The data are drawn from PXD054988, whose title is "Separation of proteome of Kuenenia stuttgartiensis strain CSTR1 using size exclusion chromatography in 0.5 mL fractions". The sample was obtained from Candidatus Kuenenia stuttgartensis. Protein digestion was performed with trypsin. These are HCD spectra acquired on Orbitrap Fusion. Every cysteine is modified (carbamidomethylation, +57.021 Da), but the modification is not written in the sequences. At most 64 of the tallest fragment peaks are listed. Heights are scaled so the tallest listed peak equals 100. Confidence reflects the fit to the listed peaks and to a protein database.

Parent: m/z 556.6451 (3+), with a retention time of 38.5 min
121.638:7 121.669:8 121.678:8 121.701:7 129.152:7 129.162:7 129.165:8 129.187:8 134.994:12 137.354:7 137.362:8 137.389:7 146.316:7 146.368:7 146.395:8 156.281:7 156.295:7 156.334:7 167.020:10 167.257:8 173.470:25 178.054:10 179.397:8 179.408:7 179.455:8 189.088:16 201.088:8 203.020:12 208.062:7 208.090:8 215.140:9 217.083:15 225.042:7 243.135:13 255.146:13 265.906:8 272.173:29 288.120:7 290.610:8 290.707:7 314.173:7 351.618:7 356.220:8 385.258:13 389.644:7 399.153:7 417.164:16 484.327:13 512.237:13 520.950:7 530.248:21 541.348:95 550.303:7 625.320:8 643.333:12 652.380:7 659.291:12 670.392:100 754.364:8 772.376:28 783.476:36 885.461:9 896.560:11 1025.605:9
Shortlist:
* SEAEIIEIIEGVIPR (prob. 99%)
Mods: none | Monoisotopic mass: 1666.9142 Da | Precursor error: -0.4 ppm | Intensity explained: 63% | Organism: Kuenenia stuttgartiensis | Neutral mass: 1666.913 Da | Order taken from the database: S1-E2, P14-R15
Peaks accounted for:
189.088  a2
201.088  internal EA
215.140  internal EI-CO
217.083  b2
243.135  internal EI
255.146  y2-NH3
272.173  y2
288.120  b3
314.173  internal AEI
356.220  internal EII
385.258  y3
399.153  b4-H2O
417.164  b4
484.327  y4
512.237  b5-H2O
530.248  b5
541.348  y5
625.320  b6-H2O
643.333  b6
652.380  y6-H2O
670.392  y6
754.364  b7-H2O
772.376  b7
783.476  y7
885.461  b8
896.560  y8
1025.605  y9